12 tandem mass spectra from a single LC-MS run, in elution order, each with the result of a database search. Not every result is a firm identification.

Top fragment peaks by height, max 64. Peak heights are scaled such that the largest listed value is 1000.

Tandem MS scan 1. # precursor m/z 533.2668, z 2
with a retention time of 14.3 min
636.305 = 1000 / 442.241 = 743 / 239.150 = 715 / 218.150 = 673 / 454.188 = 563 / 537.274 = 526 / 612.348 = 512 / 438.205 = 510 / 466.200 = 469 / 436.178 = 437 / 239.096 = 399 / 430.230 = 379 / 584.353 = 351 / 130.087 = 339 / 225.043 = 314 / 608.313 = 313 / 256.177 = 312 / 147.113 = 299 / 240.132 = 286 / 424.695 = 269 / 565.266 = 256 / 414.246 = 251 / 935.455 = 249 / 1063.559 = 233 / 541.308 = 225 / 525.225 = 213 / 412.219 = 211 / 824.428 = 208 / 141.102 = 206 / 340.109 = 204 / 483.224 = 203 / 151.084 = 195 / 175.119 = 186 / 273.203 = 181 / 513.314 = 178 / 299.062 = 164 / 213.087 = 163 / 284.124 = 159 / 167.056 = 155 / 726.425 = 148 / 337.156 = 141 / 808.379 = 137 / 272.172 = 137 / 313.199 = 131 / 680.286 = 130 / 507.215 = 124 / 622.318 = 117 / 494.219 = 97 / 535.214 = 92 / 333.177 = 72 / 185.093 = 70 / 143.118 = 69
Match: VRGEVAPDAK + an aluminium ion in place of three protons (+23.958 Da) (site open), highly likely, 90%
Fragment ions:
- 147.113: y_1 +K
- 218.150: y_2 +A
- 454.188: y_4 +PD[+23.9581]
- 525.225: y_5 +A
- 256.177: b_2 +VR
- 313.199: b_3 +G
- 442.241: b_4 +E
- 541.308: b_5 +V
- 612.348: b_6 +A
- 424.695: b_8^2 +PD[+23.9581]
- 130.087: y_1-NH3
- 340.109: y_3-NH3
- 436.178: y_4-H2O
- 507.215: y_5-H2O
- 239.150: b_2-NH3
- 414.246: a_4
- 513.314: a_5
- 584.353: a_6

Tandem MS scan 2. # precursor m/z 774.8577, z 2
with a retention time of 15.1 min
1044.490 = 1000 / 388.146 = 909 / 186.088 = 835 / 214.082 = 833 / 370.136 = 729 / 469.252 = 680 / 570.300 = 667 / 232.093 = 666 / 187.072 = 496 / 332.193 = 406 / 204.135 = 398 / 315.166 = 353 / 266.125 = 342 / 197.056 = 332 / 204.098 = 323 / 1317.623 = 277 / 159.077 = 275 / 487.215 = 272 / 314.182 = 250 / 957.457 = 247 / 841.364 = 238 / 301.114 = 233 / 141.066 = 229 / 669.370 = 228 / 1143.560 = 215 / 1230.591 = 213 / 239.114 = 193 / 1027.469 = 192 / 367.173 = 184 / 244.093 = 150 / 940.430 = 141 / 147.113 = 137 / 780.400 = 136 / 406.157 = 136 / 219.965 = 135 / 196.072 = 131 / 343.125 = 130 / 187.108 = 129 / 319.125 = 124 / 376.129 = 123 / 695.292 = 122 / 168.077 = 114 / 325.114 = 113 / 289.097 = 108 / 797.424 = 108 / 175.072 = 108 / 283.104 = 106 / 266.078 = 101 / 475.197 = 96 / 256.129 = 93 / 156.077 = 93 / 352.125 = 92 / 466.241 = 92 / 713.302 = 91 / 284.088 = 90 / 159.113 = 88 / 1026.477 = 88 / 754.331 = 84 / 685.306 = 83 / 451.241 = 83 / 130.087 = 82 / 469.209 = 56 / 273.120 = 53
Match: [+57.0215]-SSSSVSC[+57.0215]QVTHQGK, more likely than not, 75%
Fragment ions:
- 147.113: y_1 +K
- 204.135: y_2 +G
- 332.193: y_3 +Q
- 469.252: y_4 +H
- 570.300: y_5 +T
- 669.370: y_6 +V
- 797.424: y_7 +Q
- 957.457: y_8 +C[+57.0215]
- 1044.490: y_9 +S
- 1143.560: y_10 +V
- 1230.591: y_11 +S
- 1317.623: y_12 +S
- 232.093: b_2 +[+57.0215]-SS
- 319.125: b_3 +S
- 406.157: b_4 +S
- 130.087: y_1-NH3
- 187.108: y_2-NH3
- 314.182: y_3-H2O
- 315.166: y_3-NH3
- 451.241: y_4-H2O
- 780.400: y_7-NH3
- 940.430: y_8-NH3
- 1026.477: y_9-H2O
- 1027.469: y_9-NH3
- 214.082: b_2-H2O
- 301.114: b_3-H2O
- 388.146: b_4-H2O
- 487.215: b_5-H2O
- 204.098: a_2
- 175.072: SS internal
- 186.088: QG internal
- 239.114: TH internal
- 266.125: HQ internal
- 289.097: C[+57.0215]Q internal
- 367.173: THQ internal
- 376.129: SC[+57.0215]Q internal
- 466.241: QVTH internal
- 475.197: VSC[+57.0215]Q internal

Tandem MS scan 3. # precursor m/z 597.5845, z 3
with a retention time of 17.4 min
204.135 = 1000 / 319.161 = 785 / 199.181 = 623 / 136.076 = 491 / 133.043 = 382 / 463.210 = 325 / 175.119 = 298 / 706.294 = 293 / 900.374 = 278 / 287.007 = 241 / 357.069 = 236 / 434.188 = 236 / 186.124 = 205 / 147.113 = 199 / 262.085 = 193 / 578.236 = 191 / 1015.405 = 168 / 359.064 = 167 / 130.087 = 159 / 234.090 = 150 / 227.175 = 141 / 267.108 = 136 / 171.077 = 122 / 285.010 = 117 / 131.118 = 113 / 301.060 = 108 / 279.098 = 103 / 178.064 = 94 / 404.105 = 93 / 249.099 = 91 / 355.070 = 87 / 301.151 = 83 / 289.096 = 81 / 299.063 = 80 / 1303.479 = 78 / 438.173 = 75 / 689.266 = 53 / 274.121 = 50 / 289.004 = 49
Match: ILC[+57.0215]TC[+57.0215]QDGHQDC[+57.0215]QR, almost certain, 99%
Protein's organism: Equus caballus
Fragment ions:
- 175.119: y_1 +R
- 463.210: y_3 +C[+57.0215]Q
- 578.236: y_4 +D
- 706.294: y_5 +Q
- 900.374: y_7 +GH
- 1015.405: y_8 +D
- 227.175: b_2 +IL
- 689.266: y_5-NH3
- 199.181: a_2
- 438.173: QDGH internal
- 133.043: C(cam) immonium

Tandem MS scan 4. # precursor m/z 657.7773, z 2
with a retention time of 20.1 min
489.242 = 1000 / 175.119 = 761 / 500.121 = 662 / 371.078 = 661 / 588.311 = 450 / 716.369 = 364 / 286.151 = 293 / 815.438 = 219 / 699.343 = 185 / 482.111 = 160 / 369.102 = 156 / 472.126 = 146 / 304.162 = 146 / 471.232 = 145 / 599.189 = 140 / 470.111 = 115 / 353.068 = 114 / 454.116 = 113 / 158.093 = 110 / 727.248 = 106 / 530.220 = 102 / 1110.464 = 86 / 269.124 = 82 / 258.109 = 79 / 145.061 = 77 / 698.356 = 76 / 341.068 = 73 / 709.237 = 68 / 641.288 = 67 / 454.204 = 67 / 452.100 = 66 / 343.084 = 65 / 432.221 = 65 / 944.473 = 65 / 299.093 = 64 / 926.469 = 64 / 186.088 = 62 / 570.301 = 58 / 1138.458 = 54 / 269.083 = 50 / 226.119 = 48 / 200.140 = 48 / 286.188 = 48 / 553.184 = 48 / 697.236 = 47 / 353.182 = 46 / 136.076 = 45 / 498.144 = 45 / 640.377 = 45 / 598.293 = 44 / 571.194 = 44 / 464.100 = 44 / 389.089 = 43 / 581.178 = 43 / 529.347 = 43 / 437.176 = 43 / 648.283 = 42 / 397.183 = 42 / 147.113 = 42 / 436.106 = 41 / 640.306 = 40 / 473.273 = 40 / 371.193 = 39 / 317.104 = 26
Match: SGSDEVQVGQER with an aluminium ion in place of three protons (+23.958 Da) (unlocalised), highly likely, 90%
Protein's organism: Equus caballus
Fragment ions:
- 175.119: y_1 +R
- 304.162: y_2 +E
- 432.221: y_3 +Q
- 489.242: y_4 +G
- 588.311: y_5 +V
- 716.369: y_6 +Q
- 815.438: y_7 +V
- 944.473: y_8 +E
- 145.061: b_2 +SG
- 371.078: b_4 +SD[+23.9581]
- 500.121: b_5 +E
- 599.189: b_6 +V
- 727.248: b_7 +Q
- 158.093: y_1-NH3
- 286.151: y_2-H2O
- 471.232: y_4-H2O
- 570.301: y_5-H2O
- 698.356: y_6-H2O
- 699.343: y_6-NH3
- 926.469: y_8-H2O
- 353.068: b_4-H2O
- 482.111: b_5-H2O
- 581.178: b_6-H2O
- 709.237: b_7-H2O
- 343.084: a_4
- 472.126: a_5
- 571.194: a_6
- 186.088: GQ internal
- 258.109: QE internal

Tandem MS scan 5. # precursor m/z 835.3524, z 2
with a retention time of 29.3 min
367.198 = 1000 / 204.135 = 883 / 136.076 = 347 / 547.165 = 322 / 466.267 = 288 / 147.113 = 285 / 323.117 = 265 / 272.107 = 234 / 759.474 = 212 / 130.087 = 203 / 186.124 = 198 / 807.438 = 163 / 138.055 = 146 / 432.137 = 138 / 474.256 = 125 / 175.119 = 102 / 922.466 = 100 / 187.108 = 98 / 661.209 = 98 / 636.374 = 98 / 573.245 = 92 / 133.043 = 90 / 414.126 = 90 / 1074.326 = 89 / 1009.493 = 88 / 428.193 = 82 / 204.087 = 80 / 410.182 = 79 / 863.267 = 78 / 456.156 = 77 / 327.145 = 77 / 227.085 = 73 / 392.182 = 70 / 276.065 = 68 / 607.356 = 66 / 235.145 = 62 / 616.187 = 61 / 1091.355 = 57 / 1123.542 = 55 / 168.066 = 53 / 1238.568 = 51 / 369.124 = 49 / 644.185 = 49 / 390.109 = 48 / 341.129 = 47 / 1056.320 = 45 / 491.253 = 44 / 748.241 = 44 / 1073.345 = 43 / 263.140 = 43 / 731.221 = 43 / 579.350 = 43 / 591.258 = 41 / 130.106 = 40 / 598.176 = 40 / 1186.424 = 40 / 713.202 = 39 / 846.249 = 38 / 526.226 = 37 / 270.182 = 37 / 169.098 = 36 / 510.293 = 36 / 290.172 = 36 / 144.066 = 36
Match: C[+39.9949]KC[+57.0215]DNSDGNGLVYGK, more likely than not, 75%
Fragment ions:
- 147.113: y_1 +K
- 204.135: y_2 +G
- 367.198: y_3 +Y
- 466.267: y_4 +V
- 579.350: y_5 +L
- 636.374: y_6 +G
- 807.438: y_8 +GN
- 922.466: y_9 +D
- 1009.493: y_10 +S
- 1123.542: y_11 +N
- 1238.568: y_12 +D
- 272.107: b_2 +C[+39.9949]K
- 432.137: b_3 +C[+57.0215]
- 547.165: b_4 +D
- 661.209: b_5 +N
- 748.241: b_6 +S
- 863.267: b_7 +D
- 1091.355: b_10 +GNG
- 130.087: y_1-NH3
- 186.124: y_2-H2O
- 187.108: y_2-NH3
- 414.126: b_3-H2O
- 644.185: b_5-NH3
- 846.249: b_7-NH3
- 1073.345: b_10-H2O
- 1074.326: b_10-NH3
- 1186.424: b_11-H2O
- 235.145: VY-CO internal
- 263.140: VY internal
- 270.182: GLV internal
- 276.065: C[+57.0215]D internal
- 390.109: C[+57.0215]DN internal
- 133.043: C(cam) immonium
- 136.076: Y immonium

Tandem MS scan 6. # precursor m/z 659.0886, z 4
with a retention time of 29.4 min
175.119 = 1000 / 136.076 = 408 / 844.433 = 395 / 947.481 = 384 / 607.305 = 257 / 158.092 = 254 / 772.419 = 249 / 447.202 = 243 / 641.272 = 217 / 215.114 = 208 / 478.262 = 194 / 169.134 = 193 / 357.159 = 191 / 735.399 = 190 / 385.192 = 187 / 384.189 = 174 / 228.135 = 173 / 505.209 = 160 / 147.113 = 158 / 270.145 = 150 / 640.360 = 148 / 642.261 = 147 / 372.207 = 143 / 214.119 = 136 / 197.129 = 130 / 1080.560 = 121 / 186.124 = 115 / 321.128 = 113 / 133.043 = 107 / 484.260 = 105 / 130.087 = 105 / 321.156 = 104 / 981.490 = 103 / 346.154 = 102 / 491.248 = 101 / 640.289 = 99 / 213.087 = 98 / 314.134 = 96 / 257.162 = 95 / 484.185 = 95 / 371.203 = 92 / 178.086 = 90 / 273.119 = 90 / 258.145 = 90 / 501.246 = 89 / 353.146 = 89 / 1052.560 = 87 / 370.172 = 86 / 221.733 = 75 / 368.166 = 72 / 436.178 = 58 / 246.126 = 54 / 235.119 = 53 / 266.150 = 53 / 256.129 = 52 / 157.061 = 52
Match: [+57.0215]-RPIAFSDHVHPVC[+57.0215]LPDKETTTR, less likely, 35%
Fragment ions:
- 175.119: y_1 +R
- 478.262: y_4 +TTT
- 607.305: y_5 +E
- 735.399: y_6 +K
- 947.481: y_8 +PD
- 844.433: b_7
- 981.490: b_8 +H
- 491.248: b_8^2
- 1080.560: b_9 +V
- 158.092: y_1-NH3
- 1052.560: a_9
- 357.159: PVC[+57.0215] internal
- 133.043: C(cam) immonium

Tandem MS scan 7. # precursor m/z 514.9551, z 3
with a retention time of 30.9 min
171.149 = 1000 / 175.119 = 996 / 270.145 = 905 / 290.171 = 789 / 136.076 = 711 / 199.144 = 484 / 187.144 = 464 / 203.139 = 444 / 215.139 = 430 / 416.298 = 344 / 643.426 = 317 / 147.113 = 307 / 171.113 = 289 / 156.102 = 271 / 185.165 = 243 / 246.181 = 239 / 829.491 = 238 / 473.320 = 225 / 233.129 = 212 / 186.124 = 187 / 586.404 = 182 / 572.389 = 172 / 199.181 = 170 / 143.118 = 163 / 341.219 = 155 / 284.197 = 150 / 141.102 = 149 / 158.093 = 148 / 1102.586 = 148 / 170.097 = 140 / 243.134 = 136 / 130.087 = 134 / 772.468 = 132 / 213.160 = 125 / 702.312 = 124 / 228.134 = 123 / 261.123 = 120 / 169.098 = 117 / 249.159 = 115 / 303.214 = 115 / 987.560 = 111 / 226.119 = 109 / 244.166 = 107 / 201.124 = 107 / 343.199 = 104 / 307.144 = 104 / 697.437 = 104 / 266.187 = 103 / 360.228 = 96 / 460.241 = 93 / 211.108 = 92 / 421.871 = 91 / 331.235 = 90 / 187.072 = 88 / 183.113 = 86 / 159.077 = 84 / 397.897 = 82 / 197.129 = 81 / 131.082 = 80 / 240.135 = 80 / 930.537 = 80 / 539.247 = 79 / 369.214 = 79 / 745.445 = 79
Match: VVIEDGTGEAVLK[+57.0215]R, less likely, 35%; VVIEDGTGE[+57.0215]AVLKR, less likely, 10%
The peaks do not settle the modification site.
Fragment ions (top candidate):
- 175.119: y_1 +R
- 473.320: y_3 +LK[+57.0215]
- 572.389: y_4 +V
- 643.426: y_5 +A
- 772.468: y_6 +E
- 829.491: y_7 +G
- 930.537: y_8 +T
- 987.560: y_9 +G
- 1102.586: y_10 +D
- 199.144: b_2 +VV
- 158.093: y_1-NH3
- 171.149: a_2
- 284.197: AVL internal

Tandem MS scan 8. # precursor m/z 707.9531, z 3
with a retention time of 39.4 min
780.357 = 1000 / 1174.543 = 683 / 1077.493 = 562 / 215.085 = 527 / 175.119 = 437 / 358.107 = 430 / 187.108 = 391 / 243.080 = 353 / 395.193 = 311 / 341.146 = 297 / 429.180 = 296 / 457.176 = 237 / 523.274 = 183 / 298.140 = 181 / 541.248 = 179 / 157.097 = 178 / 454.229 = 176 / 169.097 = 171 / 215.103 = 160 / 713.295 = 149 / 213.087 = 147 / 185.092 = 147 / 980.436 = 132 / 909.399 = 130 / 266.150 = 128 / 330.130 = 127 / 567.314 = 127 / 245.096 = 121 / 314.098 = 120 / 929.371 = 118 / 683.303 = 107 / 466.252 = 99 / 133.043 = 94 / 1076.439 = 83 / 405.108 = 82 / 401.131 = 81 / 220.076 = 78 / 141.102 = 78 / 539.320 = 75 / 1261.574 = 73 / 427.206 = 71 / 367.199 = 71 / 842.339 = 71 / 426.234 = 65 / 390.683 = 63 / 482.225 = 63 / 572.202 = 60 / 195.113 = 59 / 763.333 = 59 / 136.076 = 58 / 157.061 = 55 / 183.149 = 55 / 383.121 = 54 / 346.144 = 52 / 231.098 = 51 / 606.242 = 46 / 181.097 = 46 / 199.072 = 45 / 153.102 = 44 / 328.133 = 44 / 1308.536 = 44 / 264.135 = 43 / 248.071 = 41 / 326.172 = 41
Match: C[+39.9949]VDVDEC[+57.0215]SPPAEPC[+57.0215]GPGHR, more likely than not, 75%
Fragment ions:
- 175.119: y_1 +R
- 466.252: y_4 +PGH
- 523.274: y_5 +G
- 683.303: y_6 +C[+57.0215]
- 780.357: y_7 +P
- 390.683: y_7^2
- 909.399: y_8 +E
- 980.436: y_9 +A
- 1077.493: y_10 +P
- 1174.543: y_11 +P
- 1261.574: y_12 +S
- 243.080: b_2 +C[+39.9949]V
- 358.107: b_3 +D
- 457.176: b_4 +V
- 572.202: b_5 +D
- 763.333: y_7-NH3
- 215.085: a_2
- 429.180: a_4
- 141.102: PA-CO internal
- 157.097: SP-CO internal
- 169.097: PA internal
- 185.092: SP internal
- 187.108: VD-CO internal
- 195.113: PP internal
- 215.103: VD internal
- 220.076: C[+57.0215]S-CO internal
- 248.071: C[+57.0215]S internal
- 266.150: PPA internal
- 298.140: PAE internal
- 330.130: DVD internal
- 395.193: PPAE internal
- 405.108: DEC[+57.0215] internal
- 606.242: PC[+57.0215]GPGH internal
- 133.043: C(cam) immonium

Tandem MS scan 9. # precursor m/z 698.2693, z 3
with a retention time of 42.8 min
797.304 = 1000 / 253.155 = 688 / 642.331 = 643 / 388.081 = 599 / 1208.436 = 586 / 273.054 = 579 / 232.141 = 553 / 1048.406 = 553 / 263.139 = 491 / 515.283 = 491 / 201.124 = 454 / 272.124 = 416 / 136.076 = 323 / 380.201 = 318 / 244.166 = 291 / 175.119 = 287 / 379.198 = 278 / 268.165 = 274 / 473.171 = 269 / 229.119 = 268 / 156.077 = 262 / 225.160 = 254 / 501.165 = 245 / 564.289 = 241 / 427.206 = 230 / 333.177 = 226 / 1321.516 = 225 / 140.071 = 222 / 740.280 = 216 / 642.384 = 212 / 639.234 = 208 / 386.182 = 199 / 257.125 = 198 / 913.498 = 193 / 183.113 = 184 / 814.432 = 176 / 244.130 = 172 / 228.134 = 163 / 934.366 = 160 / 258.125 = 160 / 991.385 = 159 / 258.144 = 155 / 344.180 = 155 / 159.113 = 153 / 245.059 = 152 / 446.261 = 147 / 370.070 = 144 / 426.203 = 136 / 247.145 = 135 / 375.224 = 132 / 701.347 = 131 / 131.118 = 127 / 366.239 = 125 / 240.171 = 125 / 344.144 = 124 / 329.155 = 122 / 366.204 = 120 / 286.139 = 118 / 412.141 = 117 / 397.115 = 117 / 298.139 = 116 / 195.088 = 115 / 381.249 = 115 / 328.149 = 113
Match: C[+39.9949]EDLDGVIC[+57.0215]GGHGTC[+57.0215]SC[+57.0215]GR, more likely than not, 75%
Fragment ions:
- 175.119: y_1 +R
- 232.141: y_2 +G
- 639.234: y_5 +C[+57.0215]SC[+57.0215]
- 740.280: y_6 +T
- 797.304: y_7 +G
- 934.366: y_8 +H
- 991.385: y_9 +G
- 1048.406: y_10 +G
- 1208.436: y_11 +C[+57.0215]
- 1321.516: y_12 +I
- 273.054: b_2 +C[+39.9949]E
- 388.081: b_3 +D
- 501.165: b_4 +L
- 370.070: b_3-H2O
- 245.059: a_2
- 473.171: a_4
- 272.124: DGV internal
- 286.139: LDG internal
- 344.144: DLD internal
- 412.141: C[+57.0215]GGH internal

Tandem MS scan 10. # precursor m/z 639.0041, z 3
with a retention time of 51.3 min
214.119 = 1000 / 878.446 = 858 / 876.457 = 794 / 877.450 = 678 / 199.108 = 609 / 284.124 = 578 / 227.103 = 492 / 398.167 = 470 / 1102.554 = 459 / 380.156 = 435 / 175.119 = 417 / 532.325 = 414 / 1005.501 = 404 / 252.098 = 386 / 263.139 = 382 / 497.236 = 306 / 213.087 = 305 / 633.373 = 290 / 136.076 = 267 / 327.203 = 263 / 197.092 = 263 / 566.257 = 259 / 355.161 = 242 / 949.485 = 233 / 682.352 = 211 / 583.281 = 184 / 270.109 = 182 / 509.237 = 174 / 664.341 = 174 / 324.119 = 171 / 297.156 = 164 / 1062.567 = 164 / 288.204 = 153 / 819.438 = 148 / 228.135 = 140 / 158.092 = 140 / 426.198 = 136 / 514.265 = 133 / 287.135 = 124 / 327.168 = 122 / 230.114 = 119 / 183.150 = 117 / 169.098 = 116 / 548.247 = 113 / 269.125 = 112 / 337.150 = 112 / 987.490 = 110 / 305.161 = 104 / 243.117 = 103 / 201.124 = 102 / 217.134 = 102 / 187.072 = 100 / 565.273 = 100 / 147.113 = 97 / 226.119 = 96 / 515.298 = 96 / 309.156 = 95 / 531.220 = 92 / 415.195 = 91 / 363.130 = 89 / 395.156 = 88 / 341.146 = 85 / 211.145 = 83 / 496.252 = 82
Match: [+57.0215]-QTQVSVLPEGGETPLFR, more likely than not, 65%
Fragment ions:
- 175.119: y_1 +R
- 532.325: y_4 +PLF
- 633.373: y_5 +T
- 819.438: y_7 +GE
- 876.457: y_8 +G
- 1005.501: y_9 +E
- 1102.554: y_10 +P
- 287.135: b_2 +[+57.0215]-QT
- 415.195: b_3 +Q
- 514.265: b_4 +V
- 305.161: y_2-NH3
- 515.298: y_4-NH3
- 987.490: y_9-H2O
- 269.125: b_2-H2O
- 270.109: b_2-NH3
- 398.167: b_3-NH3
- 496.252: b_4-H2O
- 497.236: b_4-NH3
- 583.281: b_5-H2O
- 682.352: b_6-H2O
- 158.092: a_1
- 284.124: PEG internal
- 341.146: PEGG internal

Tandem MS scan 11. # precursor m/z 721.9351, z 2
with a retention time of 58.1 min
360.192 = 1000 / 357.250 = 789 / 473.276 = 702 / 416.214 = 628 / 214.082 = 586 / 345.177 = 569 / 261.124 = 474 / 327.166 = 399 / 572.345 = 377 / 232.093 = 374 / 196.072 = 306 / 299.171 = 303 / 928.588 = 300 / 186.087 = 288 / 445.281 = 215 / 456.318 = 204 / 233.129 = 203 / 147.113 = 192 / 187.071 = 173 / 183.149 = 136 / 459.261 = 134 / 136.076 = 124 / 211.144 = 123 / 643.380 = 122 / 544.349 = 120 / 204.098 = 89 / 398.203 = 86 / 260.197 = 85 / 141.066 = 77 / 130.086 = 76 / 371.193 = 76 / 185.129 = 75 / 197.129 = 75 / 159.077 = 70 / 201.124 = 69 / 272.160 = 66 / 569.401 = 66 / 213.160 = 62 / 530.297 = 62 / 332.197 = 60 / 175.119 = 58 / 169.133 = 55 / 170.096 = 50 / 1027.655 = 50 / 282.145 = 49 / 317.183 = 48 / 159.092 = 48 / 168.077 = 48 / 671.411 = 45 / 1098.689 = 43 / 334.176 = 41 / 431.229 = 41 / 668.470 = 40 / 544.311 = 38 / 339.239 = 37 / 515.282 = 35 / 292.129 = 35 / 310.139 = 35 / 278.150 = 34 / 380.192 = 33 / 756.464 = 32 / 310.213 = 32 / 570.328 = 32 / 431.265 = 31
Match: [+57.0215]-SSLAVPYVIVPLK, more likely than not, 75%
Fragment ions:
- 147.113: y_1 +K
- 260.197: y_2 +L
- 357.250: y_3 +P
- 456.318: y_4 +V
- 569.401: y_5 +I
- 668.470: y_6 +V
- 928.588: y_8 +PY
- 1027.655: y_9 +V
- 1098.689: y_10 +A
- 232.093: b_2 +[+57.0215]-SS
- 345.177: b_3 +L
- 416.214: b_4 +A
- 515.282: b_5 +V
- 130.086: y_1-NH3
- 339.239: y_3-H2O
- 214.082: b_2-H2O
- 327.166: b_3-H2O
- 398.203: b_4-H2O
- 204.098: a_2
- 317.183: a_3
- 169.133: VP-CO internal
- 183.149: PL-CO internal
- 185.129: LA internal
- 197.129: VP internal
- 201.124: SL internal
- 211.144: PL internal
- 213.160: VI internal
- 233.129: PY-CO internal
- 261.124: PY internal
- 272.160: SLA internal
- 310.213: IVP internal
- 360.192: VPY internal
- 431.229: AVPY internal
- 459.261: VPYV internal
- 473.276: PYVI internal
- 572.345: PYVIV internal
- 136.076: Y immonium

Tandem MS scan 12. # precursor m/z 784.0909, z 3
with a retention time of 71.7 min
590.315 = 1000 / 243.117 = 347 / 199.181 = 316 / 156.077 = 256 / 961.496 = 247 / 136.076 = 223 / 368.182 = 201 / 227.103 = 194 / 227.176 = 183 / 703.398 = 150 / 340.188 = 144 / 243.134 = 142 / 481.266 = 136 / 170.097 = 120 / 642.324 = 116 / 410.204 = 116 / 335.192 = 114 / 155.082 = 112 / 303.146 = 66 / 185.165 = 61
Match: ILTSLDQYLELVGNSLPGTTSK selected as M+1, about even, 60%
Fragment ions:
- 335.192: y_3 +TSK
- 590.315: y_6 +PGT
- 703.398: y_7 +L
- 961.496: y_10 +GNS
- 227.176: b_2 +IL
- 199.181: a_2
- 155.082: PG internal
- 243.134: LE internal
- 136.076: Y immonium

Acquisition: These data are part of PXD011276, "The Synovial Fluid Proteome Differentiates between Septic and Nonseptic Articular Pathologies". Species: Equus caballus. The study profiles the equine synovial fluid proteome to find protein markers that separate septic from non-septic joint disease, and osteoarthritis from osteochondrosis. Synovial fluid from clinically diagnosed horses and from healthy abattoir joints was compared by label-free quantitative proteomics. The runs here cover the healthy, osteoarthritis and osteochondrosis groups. Sample conditions: material: synovial fluid; health: healthy; collection: post mortem, abattoir; extract: ProteoMiner low-abundance protein enrichment, on-bead tryptic digest. The protease here was trypsin. Instrument = Q Exactive.